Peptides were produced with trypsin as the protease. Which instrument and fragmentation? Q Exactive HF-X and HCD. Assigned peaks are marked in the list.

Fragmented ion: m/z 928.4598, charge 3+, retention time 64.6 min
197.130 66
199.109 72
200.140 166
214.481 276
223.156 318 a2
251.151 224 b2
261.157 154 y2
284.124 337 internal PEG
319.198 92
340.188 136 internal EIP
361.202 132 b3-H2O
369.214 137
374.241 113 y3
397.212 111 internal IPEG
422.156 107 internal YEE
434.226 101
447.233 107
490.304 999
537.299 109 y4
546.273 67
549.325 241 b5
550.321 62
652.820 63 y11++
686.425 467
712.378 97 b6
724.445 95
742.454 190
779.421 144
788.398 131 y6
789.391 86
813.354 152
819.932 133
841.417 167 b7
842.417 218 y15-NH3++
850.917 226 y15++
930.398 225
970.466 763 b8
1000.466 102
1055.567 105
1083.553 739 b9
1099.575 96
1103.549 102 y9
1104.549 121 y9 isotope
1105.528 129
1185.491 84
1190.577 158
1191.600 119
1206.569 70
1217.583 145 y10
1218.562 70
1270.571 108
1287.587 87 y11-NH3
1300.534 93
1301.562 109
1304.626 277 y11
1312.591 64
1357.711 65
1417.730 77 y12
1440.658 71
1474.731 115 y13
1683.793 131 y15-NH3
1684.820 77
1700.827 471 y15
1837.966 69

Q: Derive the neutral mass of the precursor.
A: 2782.358 Da, calculated as (m/z − 1.00728) × 3.

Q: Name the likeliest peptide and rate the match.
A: HIQGIYEEIPEGLSNSVENHYLNK
Assignment confidence: 99%

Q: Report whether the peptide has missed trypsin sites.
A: No site was missed.

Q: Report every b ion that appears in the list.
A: b2, b5, b6, b7, b8 and b9.

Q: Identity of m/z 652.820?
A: The ion observed at m/z 652.820 is y11++. It represents the last 11 residues (SNSVENHYLNK), charge 2+.